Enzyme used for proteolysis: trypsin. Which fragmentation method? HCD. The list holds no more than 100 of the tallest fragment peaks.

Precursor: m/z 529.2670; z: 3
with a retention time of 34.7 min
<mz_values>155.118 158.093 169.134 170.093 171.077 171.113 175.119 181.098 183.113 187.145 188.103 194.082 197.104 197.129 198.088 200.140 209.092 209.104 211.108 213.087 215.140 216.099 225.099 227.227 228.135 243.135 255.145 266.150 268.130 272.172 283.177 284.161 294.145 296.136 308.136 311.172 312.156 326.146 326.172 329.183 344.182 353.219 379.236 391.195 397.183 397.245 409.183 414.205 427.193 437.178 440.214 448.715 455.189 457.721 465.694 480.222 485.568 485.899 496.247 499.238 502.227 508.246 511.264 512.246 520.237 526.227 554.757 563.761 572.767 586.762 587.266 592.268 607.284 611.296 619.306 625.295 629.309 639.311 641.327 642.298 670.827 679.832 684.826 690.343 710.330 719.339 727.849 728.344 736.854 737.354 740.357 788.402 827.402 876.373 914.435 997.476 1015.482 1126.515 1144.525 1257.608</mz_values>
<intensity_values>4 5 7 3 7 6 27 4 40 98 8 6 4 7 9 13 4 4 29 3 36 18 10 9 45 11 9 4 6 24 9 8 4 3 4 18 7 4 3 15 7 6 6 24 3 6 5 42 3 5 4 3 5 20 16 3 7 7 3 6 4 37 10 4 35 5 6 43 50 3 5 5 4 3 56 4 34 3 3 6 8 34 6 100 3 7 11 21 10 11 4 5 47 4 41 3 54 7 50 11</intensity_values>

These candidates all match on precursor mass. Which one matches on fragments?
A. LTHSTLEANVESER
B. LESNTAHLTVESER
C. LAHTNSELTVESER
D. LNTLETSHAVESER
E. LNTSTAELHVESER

The answer is LNTLETSHAVESER, option D. For the b and y ions, the match counts are 6 for A, 6 for B, 5 for C, 19 for D and 10 for E.

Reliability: 0.99
Peak annotations: 175.119 (y1+), 391.195 (y3+), 520.237 (y4+), 619.306 (y5+), 690.343 (y6+), 827.402 (y7+), 414.205 (y7++), 914.435 (y8+), 457.721 (y8++), 1015.482 (y9+), 508.246 (y9++), 1144.525 (y10+), 572.767 (y10++), 1257.608 (y11+), 629.309 (y11++), 679.832 (y12++), 736.854 (y13++), 228.135 (b2+), 329.183 (b3+), 158.093 (y1-NH3+), 502.227 (y4-H2O+), 448.715 (y8-H2O++), 997.476 (y9-H2O+), 499.238 (y9-H2O++), 1126.515 (y10-H2O+), 563.761 (y10-H2O++), 670.827 (y12-H2O++), 727.849 (y13-H2O++), 728.344 (y13-NH3++), 211.108 (b2-NH3+), 311.172 (b3-H2O+), 312.156 (b3-NH3+), 440.214 (b8-NH3++), 200.140 (a2+), 171.113 (int. AV), 187.145 (int. TL-CO), 188.103 (int. NT-CO), 197.104 (int. SH-CO), 197.129 (int. TL-H2O), 198.088 (int. NT-H2O), 209.104 (int. HA), 215.140 (int. TL), 216.099 (int. NT), 225.099 (int. SH), 243.135 (int. LE), 296.136 (int. SHA), 308.136 (int. TSH-H2O), 326.146 (int. TSH), 326.172 (int. TLE-H2O), 344.182 (int. TLE), 397.183 (int. TSHA), 455.189 (int. ETSH), 737.354 (y13++ M+1)